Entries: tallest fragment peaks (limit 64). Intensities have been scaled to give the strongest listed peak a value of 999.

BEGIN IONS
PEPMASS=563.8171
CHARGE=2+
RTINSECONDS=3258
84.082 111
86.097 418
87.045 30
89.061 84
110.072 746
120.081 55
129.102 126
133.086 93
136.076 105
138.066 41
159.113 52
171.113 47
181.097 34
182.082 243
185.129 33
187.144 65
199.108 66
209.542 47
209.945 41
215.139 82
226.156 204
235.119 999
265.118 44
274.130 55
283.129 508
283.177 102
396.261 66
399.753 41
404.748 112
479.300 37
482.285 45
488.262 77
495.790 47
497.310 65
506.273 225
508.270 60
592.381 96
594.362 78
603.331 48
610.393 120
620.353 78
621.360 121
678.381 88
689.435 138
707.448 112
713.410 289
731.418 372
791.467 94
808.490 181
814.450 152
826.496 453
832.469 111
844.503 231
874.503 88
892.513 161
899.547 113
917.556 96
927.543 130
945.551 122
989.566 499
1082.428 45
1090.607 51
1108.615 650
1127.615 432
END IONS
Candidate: HPTLGPKITY (near certain)
Elemental formula: C53H83N13O14 | Precursor error: +1.2 ppm | Matched intensity: 67% | Observed mass: 1125.620 Da | Order not shown by the fragments: P6-K7
Assigned peaks:
84.082,imm K-17
86.097,imm L/I
110.072,imm H
136.076,imm Y
171.113,int. LG
181.097,int. PT-18
182.082,y1
187.144,int. TL-28
199.108,int. PT
215.139,int. TL
226.156,int. PK
235.119,b2
265.118,y2-18
283.129,y2
283.177,int. GPK
396.261,int. LGPK
488.262,b5-18
506.273,b5
594.362,int. PTLGPK
621.360,y5
678.381,y6
713.410,b7-18
731.418,b7
791.467,y7
826.496,b8-18
844.503,b8
874.503,y8-18
892.513,y8
917.556,a9
927.543,b9-18
945.551,b9
989.566,y9

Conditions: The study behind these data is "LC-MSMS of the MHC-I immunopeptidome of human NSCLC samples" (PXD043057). organism=Homo sapiens. Sample conditions: material: lung tumor tissue; clinical group: non-small cell lung carcinoma; extract: MHC class I immunoprecipitation (W6/32), eluted peptides. A protease was not used on the sample before the peptides were measured. MS instrument: orbitrap.